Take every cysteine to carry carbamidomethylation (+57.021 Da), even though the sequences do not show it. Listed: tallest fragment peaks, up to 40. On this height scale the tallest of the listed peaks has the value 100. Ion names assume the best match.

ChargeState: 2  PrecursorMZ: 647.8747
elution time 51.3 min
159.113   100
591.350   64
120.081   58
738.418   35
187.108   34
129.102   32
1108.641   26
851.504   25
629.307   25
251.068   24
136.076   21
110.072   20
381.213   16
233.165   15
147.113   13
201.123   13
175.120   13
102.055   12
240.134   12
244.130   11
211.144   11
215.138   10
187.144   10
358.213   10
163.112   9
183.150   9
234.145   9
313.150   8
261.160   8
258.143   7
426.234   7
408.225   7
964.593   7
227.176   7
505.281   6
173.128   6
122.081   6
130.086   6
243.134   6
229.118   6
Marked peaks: 120.081 immonium F, 129.102 y1-H2O, 130.086 y1-NH3, 147.113 y1, 159.113 a2, 173.128 internal SL-CO, 183.150 internal PL-CO, 187.108 b2, 201.123 internal SL, 211.144 internal PL, 227.176 internal LL, 233.165 internal LF-CO, 234.145 y2, 240.134 internal GSL-H2O, 244.130 b3, 258.143 internal GSL, 261.160 internal LF, 313.150 b4-H2O, 358.213 internal LFP, 381.213 y3, 426.234 b5-H2O, 505.281 internal FPLF, 591.350 y5, 738.418 y6, 851.504 y7, 964.593 y8, 1108.641 y10
Shortlist:
* SVGSLLFPLFSK	99%
Modified residues: none
Molecular formula: C63H99N13O16
Precursor mass error: +1.2 ppm
Share of listed intensity explained: 77%
Peptide ends: one end was not made by the enzyme
Stretches of unproven order: S1-V2, P8-L9

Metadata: Sample species: Pocillopora acuta. Sample conditions: material: whole larvae (pool of 10); time: stage 4 settler. The digestion used trypsin. Instrument: Q Exactive HF, HCD.